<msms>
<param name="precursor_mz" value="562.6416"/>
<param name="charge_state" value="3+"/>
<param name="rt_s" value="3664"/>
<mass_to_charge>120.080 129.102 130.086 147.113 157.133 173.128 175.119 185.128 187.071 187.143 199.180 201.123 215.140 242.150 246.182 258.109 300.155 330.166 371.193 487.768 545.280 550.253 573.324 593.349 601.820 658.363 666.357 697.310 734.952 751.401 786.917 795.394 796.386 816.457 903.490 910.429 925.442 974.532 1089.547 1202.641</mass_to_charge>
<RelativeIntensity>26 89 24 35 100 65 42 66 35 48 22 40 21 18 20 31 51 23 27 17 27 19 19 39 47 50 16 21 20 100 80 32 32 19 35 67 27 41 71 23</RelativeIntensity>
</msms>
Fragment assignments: {"y1 +K": 147.113, "y2 +V": 246.182, "y8": 816.457, "y9 +S": 903.490, "y10 +A": 974.532, "y10++": 487.768, "y11 +D": 1089.547, "y11++": 545.280, "y12 +L": 1202.641, "y12++": 601.820, "y13++ +L": 658.363, "y15++ +GE": 751.401, "y16++ +A": 786.917, "b2 +LA": 185.128, "b3 +G": 242.150, "b4 +E": 371.193, "y1-H2O": 129.102, "y1-NH3": 130.086, "a2": 157.133, "internal-GE": 187.071, "internal-AGE": 258.109, "internal-GEL": 300.155}
Leading candidate: LAGELLDASENKGAAVK
Confidence in the match: high, 99%
Calculated mass: 1684.8996 Da; Error: +2.0 ppm; Intensity explained: 63%; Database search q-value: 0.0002; Neutral mass: 1684.903 Da

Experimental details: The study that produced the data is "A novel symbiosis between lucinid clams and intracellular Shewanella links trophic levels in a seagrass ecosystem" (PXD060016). Metaproteomic study of gill tissue from the lucinid clam Loripes orbiculatus collected in intertidal seagrass meadows at two sites, characterising the sulfur-oxidizing symbiont and a novel intracellular Shewanella symbiont. Twenty specimens (10 per site) were analysed. Sample conditions: organism: Loripes orbiculatus with symbionts (Candidatus Thiodiazotropha taylori, Shewanella sp.); material: gill tissue; setting: intertidal seagrass sediment. The proteins had been digested by trypsin. Instrument used: Q Exactive HF. Fragmentation used: HCD.